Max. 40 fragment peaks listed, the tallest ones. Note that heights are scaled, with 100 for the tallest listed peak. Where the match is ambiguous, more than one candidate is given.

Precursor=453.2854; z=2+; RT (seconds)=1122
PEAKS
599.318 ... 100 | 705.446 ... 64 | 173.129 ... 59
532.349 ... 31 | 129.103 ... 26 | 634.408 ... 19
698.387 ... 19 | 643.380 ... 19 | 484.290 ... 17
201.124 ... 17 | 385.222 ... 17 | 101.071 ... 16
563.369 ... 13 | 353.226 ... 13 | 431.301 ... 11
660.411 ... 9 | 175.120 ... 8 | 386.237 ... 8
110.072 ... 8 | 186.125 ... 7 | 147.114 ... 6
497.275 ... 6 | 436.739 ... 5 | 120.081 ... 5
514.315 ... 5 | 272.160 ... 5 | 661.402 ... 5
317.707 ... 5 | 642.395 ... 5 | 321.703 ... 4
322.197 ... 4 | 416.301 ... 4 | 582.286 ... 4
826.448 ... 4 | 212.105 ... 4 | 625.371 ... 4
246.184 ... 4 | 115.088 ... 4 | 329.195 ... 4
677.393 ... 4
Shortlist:
* SIAAFKLR 99%
Modified residues: none
Monoisotopic mass: 904.5494 Da
Error: +7.5 ppm
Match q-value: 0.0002
Protein match: Large ribosomal subunit protein uL5 (rplE, A0A8S0VVW0)
Protein's organism: Acididesulfobacillus acetoxydans
Observed mass: 904.556 Da
Residues whose order the peaks leave open: S1-I2, K6-L7
Peak identities:
Imm-F: 120.08
a2: 173.13
y1: 175.12
b2: 201.12
b3: 272.16
y5^2: 317.71
y6^2: 353.23
y3: 416.30
y4: 563.37
y5: 634.41
y6: 705.45
Another precursor seems to contribute: RIDVDVQTGKVK, charge 3, m/z 453.27; its peaks: y1 147.11, y2 246.18, b3 385.22, y4 431.30, b4 484.29, y5 532.35, b5 599.32, y6 660.41, b6 698.39, b7 826.45

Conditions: Taxonomy: Acididesulfobacillus acetoxydans. The sample: strain: DSM 29876; material: cells; medium: anoxic basal medium with glycerol and yeast extract; time: mid-exponential phase; treatment: sulfate as electron acceptor (20 mM sulfate). Enzyme used for proteolysis: trypsin. The peptide ions were fragmented by HCD; the mass spectrometer was Orbitrap Exploris 480.